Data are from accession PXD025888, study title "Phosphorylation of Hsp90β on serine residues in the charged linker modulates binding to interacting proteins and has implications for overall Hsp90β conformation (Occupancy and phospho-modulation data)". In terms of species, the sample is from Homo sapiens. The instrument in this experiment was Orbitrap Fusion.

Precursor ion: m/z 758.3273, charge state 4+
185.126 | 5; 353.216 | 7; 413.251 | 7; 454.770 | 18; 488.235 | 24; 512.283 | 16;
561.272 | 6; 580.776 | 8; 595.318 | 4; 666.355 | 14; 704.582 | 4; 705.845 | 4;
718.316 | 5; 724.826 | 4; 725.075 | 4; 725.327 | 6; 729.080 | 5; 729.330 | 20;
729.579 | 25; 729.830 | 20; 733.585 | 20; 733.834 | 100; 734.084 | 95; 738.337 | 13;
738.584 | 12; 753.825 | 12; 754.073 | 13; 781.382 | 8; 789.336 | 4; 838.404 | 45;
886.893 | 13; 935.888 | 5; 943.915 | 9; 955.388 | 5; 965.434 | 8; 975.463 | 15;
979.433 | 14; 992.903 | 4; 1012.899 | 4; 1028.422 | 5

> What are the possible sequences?
  R(+10.01)LHR(+10.01)IET(+79.97)DEEESC(+57.02)DNAHGDANQPAR(+10.01) (very high, 99%)

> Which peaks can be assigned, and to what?
y1 185.126, y3 353.216, y5 595.318, y6 666.355, y7 781.382, y8 838.404, y9 975.463, y9++ 488.235, y11++ 580.776, y17++ 955.388, y18++ 1012.899, b6++ 413.251, b8++ 561.272, b14++ 935.888, b15++ 992.903, b16++ 1028.422, b7-H3PO4++ 454.770, b8-H3PO4++ 512.283, b11-H3PO4++ 705.845, b14-H3PO4++ 886.893, b15-H3PO4++ 943.915, b16-H3PO4++ 979.433, p-H3PO4++++ 733.834, p-H2O++++ 753.825, p-NH3++++ 754.073, p-H3PO4++++ isotope 734.084